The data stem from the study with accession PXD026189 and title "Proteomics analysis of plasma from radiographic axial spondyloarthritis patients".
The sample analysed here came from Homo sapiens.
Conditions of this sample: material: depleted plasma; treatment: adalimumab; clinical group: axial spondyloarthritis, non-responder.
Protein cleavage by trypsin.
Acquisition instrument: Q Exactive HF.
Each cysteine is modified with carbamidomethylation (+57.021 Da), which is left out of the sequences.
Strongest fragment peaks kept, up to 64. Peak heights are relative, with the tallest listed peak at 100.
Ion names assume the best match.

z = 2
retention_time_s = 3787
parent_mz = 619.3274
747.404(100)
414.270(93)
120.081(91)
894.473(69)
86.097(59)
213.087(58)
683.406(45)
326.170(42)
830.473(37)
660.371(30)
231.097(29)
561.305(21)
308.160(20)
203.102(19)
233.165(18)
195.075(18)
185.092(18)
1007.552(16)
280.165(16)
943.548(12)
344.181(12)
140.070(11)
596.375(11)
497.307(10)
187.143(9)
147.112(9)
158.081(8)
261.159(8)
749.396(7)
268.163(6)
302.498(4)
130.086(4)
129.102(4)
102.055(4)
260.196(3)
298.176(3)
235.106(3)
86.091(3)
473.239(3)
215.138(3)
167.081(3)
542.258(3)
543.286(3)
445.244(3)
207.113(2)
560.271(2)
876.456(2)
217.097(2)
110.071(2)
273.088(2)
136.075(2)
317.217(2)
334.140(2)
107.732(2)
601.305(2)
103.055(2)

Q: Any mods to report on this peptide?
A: Modified: yes (oxidation on M7).

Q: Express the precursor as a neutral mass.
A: 1236.640 Da, which is the difference m/z − 1.00728 multiplied by 2.

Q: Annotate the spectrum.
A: 147.112 -> y1 +K | 260.196 -> y2 +L | 317.217 -> y3 +G | 414.270 -> y4 +P | 561.305 -> y5 +M[+15.9949] | 660.371 -> y6 +V | 747.404 -> y7 +S | 894.473 -> y8 +F | 1007.552 -> y9 +L | 231.097 -> b2 +ET | 344.181 -> b3 +L | 129.102 -> y1-H2O | 130.086 -> y1-NH3 | 497.307 -> y5-CH4SO | 596.375 -> y6-CH4SO | 683.406 -> y7-CH4SO | 830.473 -> y8-CH4SO | 876.456 -> y8-H2O | 213.087 -> b2-H2O | 326.170 -> b3-H2O | 473.239 -> b4-H2O | 560.271 -> b5-H2O | 102.055 -> a1 | 203.102 -> a2 | 187.143 -> TL-CO internal | 207.113 -> FS-CO internal | 215.138 -> TL internal | 217.097 -> FS-H2O internal | 233.165 -> LF-CO internal | 235.106 -> FS internal | 261.159 -> LF internal | 268.163 -> PGL internal | 334.140 -> SVM[+15.9949] internal | 86.097 -> imm. L/I | 120.081 -> imm. F

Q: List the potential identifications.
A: ETLFSVM[+15.9949]PGLK
Confidence: 0.99

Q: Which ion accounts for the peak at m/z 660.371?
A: m/z 660.371: y6, the last 6 residues (VMPGLK), charge 1+.

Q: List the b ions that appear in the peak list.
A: b2 and b3.

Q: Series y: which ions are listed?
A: y1, y2, y3, y4, y5, y6, y7, y8 and y9.